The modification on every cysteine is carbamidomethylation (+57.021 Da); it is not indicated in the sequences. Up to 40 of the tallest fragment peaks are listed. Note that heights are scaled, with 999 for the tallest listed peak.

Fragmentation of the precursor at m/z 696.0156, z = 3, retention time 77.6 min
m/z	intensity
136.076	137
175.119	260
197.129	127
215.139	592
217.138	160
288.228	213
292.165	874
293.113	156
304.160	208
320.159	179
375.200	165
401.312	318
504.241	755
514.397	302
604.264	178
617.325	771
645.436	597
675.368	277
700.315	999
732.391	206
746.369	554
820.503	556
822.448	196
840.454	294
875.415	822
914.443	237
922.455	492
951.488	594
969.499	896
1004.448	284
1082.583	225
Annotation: [(175.119, "y1"), (304.160, "y2"), (375.200, "y3"), (504.241, "y4"), (617.325, "y5"), (746.369, "y6"), (875.415, "y7"), (1004.448, "y8"), (922.455, "y15^2"), (840.454, "b7"), (969.499, "b8"), (1082.583, "b9"), (822.448, "b7-H2O"), (951.488, "b8-H2O"), (215.139, "a2")]
Sequence: ELQARIEELEEEIEAER 50% or ELQARIEELEEELEAER 50%

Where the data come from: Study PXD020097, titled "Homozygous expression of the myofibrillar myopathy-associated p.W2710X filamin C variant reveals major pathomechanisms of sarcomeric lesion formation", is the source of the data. Organism of origin: Mus musculus. The study examines homozygous knock-in mice carrying the myofibrillar myopathy-associated filamin C p.W2711X truncation to uncover mechanisms of sarcomeric lesion formation. Type I and type II fibers were laser-microdissected from soleus muscle of homozygous and wild-type mice and compared by label-free spectral-counting proteomics. Laser microdissection of type I and II soleus fiber sarcoplasm; formic acid lysis, reduction/alkylation, tryptic digestion; ~200 ng peptides on UltiMate 3000 nano LC coupled to Q Exactive, label-free DDA; Mascot search, spectral counting. Sample conditions: material: soleus muscle fiber sarcoplasm, laser-microdissected; extract: tryptic digest. The proteins underwent trypsin digestion. Analysis was carried out on Q Exactive.